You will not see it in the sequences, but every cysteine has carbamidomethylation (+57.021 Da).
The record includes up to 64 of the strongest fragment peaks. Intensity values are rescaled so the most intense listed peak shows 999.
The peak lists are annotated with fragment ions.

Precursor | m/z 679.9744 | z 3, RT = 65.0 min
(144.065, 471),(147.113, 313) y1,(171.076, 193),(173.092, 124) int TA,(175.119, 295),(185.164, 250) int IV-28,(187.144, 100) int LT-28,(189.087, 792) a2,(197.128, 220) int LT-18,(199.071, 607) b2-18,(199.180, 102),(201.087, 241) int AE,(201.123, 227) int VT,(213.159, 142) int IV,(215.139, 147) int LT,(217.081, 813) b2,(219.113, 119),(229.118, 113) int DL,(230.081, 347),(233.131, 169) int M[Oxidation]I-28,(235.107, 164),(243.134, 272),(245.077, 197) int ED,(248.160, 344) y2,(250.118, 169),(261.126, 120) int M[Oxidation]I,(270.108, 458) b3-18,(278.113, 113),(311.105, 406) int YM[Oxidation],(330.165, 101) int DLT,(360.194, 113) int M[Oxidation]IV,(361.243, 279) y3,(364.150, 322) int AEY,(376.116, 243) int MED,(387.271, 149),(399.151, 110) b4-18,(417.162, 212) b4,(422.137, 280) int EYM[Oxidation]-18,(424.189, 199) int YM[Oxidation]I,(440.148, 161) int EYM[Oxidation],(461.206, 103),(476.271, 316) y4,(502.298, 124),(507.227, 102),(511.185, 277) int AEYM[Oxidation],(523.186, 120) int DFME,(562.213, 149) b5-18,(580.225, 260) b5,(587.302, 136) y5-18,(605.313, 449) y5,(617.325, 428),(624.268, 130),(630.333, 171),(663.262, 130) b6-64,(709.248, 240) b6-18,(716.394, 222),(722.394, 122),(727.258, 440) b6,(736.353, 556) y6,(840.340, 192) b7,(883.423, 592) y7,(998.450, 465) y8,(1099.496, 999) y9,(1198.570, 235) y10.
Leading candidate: DTAEYM[Oxidation]IVTDFMEDLTK (confidence 99%)
Chemical formula: C88H136N18O33S2 | Calculated mass: 2036.8959 Da | Mass error: +2.7 ppm | Explained intensity: 78% | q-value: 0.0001 | Protein: PpiC-type peptidyl-prolyl cis-trans isomerase (Cthe_0555, A3DCW2) | Species: Acetivibrio thermocellus | Precursor neutral mass: 2036.901 Da | Residues whose order the peaks leave open: D1-T2, A3-E4

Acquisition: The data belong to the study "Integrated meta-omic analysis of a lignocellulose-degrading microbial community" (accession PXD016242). Sample details: organism: SEM1b microbial consortium (Ruminiclostridium thermocellum, Coprothermobacter proteolyticus, Methanothermobacter thermautotrophicus and others); material: cells from culture; medium: spruce cellulose medium; time: 18 h. Proteolysis was carried out with trypsin. Mass spectrometer Q Exactive, fragmentation HCD.